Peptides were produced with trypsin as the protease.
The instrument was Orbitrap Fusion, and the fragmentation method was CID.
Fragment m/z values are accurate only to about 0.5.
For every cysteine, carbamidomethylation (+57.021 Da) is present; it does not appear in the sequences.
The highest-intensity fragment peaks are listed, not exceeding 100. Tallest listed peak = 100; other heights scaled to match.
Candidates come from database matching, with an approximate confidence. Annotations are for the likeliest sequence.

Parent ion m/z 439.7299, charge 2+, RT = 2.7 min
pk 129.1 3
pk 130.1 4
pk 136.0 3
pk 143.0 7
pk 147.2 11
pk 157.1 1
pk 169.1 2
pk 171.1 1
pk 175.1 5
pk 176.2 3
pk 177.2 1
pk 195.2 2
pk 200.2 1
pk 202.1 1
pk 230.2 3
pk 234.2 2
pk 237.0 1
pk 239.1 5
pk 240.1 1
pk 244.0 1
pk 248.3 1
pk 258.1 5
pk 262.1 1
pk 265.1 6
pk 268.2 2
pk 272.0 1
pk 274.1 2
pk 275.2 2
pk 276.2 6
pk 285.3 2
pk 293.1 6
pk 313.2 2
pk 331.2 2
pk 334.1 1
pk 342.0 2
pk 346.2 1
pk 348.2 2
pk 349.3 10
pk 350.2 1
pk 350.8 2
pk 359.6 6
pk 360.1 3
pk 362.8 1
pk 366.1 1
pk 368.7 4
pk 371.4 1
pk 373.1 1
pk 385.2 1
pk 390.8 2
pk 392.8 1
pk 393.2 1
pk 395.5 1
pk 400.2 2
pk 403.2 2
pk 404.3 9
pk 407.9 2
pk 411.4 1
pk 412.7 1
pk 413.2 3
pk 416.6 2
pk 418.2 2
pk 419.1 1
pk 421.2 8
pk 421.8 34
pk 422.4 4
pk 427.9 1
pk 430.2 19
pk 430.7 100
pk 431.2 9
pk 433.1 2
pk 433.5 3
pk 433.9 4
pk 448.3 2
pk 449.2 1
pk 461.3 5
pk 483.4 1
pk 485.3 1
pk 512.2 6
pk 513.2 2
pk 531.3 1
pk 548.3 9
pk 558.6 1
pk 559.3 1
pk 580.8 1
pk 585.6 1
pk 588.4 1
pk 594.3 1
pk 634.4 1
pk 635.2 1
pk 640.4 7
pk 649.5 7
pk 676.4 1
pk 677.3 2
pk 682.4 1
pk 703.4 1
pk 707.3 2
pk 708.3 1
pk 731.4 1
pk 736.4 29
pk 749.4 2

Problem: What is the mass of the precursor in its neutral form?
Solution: (m/z − 1.00728) × 2 = 877.445 Da.

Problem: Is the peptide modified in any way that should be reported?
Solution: No, nothing to report.

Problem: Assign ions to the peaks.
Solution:
430.7: parent-H2O 2+
736.4: y(7)
147.2: y(1)
548.3: y(5)
404.3: y(8) 2+
649.5: y(6)
143.0: b(2)
461.3: y(4)
368.7: y(7) 2+
130.1: y(1)-NH3
230.2: b(3)
129.1: y(1)-H2O
313.2: b(4)-H2O
400.2: b(5)-H2O

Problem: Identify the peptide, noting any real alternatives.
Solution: AASTSLNSK
Confidence: very strong
Next best: n/a

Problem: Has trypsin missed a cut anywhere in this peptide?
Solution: Missed sites: 0.

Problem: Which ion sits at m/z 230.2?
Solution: Ion b(3) is the peak at m/z 230.2: the first 3 residues (AAS), charge 1+.